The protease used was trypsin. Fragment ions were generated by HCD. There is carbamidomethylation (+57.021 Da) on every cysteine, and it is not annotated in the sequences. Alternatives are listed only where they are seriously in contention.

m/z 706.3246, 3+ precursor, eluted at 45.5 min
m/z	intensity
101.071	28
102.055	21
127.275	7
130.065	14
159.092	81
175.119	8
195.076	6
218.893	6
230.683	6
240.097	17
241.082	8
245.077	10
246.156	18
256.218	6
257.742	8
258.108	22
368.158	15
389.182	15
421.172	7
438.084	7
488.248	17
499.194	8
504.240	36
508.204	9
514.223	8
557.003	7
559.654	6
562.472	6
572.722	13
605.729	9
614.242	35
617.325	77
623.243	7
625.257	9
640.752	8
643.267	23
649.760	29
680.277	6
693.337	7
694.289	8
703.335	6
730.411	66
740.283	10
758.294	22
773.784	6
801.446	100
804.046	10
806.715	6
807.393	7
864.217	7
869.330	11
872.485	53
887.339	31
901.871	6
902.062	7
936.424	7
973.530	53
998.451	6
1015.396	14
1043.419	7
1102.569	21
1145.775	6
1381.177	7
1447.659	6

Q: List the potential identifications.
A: QQQEEDEQETAALLEEAR [0.99]

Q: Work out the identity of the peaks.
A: 175.119: y1, 246.156: y2, 504.240: y4, 617.325: y5, 730.411: y6, 801.446: y7, 872.485: y8, 973.530: y9, 1102.569: y10, 514.223: b4, 643.267: b5, 758.294: b6, 887.339: b7, 1015.396: b8, 240.097: b2-NH3, 368.158: b3-NH3, 625.257: b5-H2O, 740.283: b6-H2O, 869.330: b7-H2O, 101.071: a1, 245.077: int. ED, 258.108: int. QE, 102.055: imm E

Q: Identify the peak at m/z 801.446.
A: The identity of the m/z 801.446 peak is y7: the last 7 residues (ALLEEAR), charge 1+.

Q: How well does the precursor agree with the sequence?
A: m/z calculated: 706.3258. Resulting error: -1.7 ppm.

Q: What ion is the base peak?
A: It is y7 at m/z 801.446: the last 7 residues (ALLEEAR), charge 1+.

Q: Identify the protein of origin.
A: Splicing factor YJU2 (YJU2, Q9BW85), residues 186 to 203.